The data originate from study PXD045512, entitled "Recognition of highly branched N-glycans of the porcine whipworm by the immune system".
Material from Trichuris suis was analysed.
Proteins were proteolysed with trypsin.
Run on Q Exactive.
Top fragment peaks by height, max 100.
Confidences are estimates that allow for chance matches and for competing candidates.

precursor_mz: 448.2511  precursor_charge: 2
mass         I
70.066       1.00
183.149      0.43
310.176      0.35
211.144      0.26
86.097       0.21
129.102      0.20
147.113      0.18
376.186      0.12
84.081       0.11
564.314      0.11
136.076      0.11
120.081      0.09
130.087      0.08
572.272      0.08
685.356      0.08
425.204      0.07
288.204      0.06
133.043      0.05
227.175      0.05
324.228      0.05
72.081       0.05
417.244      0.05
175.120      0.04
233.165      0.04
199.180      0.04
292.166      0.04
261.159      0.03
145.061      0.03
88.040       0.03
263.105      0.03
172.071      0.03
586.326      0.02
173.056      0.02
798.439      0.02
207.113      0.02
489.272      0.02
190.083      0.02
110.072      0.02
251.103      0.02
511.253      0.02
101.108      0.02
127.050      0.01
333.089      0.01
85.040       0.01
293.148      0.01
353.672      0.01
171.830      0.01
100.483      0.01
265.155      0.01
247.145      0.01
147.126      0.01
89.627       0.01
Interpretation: PLLFDYK
P(correct): 99%
Chemical formula: C45H66N8O11 | Theoretical neutral mass: 894.4851 Da | Share of listed intensity explained: 85% | Cleavages seen: 6 of 6 | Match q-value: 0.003 | Precursor neutral mass: 894.488 Da | Order not fixed by the main ion series: none
Fragment annotation:
m/z 147.113: y1
m/z 310.176: y2
m/z 425.204: y3
m/z 572.272: y4
m/z 685.356: y5
m/z 798.439: y6
m/z 211.144: b2
m/z 324.228: b3
m/z 586.326: b5
m/z 129.102: y1-H2O
m/z 130.087: y1-NH3
m/z 292.166: y2-H2O
m/z 293.148: y2-NH3
m/z 183.149: a2
m/z 199.180: int. LL-CO
m/z 227.175: int. LL
m/z 233.165: int. LF-CO
m/z 261.159: int. LF
m/z 263.105: int. FD
m/z 376.186: int. LFD
m/z 489.272: int. LLFD
m/z 70.066: imm P
m/z 84.081: imm K-NH3
m/z 86.097: imm L/I
m/z 88.040: imm D
m/z 101.108: imm K
m/z 120.081: imm F
m/z 136.076: imm Y